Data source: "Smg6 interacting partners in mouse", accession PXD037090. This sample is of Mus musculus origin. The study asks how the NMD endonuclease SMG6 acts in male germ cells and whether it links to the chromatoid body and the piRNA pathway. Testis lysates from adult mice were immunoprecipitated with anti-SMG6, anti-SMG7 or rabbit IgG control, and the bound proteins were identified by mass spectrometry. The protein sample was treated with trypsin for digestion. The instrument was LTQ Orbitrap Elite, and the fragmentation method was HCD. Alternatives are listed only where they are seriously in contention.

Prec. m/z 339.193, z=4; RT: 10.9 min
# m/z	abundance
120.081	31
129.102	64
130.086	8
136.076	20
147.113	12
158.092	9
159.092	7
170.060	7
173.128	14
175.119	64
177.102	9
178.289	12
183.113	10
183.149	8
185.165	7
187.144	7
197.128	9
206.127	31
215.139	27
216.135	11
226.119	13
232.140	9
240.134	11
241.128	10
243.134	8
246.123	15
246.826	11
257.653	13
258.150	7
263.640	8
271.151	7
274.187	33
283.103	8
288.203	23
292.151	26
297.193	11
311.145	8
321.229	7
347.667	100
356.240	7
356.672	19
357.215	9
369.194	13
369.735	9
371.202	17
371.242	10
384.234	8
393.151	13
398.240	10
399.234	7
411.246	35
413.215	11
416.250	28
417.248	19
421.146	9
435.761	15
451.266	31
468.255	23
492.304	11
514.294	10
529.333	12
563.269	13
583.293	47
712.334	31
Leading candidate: SKVTLLEGDHVR
Match confidence: very high
Mods: none; Molecular formula: C58H100N18O19; Share of listed intensity explained: 48%; Protein: Cold shock domain-containing protein E1 (Csde1, Q91W50); Species: Mus musculus; Precursor neutral mass: 1352.743 Da
Assigned peaks: {"y1-NH3": 158.092, "y1": 175.119, "int TL-CO": 187.144, "int TL-H2O": 197.128, "y3^2+": 206.127, "int TL": 215.139, "b2": 216.135, "int LE": 243.134, "y4^2+": 263.640, "y2": 274.187, "y5^2+": 292.151, "b3-H2O": 297.193, "y6-H2O^2+": 347.667, "y6^2+": 356.672, "b4-H2O": 398.240, "y3": 411.246, "y7^2+": 413.215, "b4": 416.250, "b5": 529.333, "y5": 583.293, "y6": 712.334}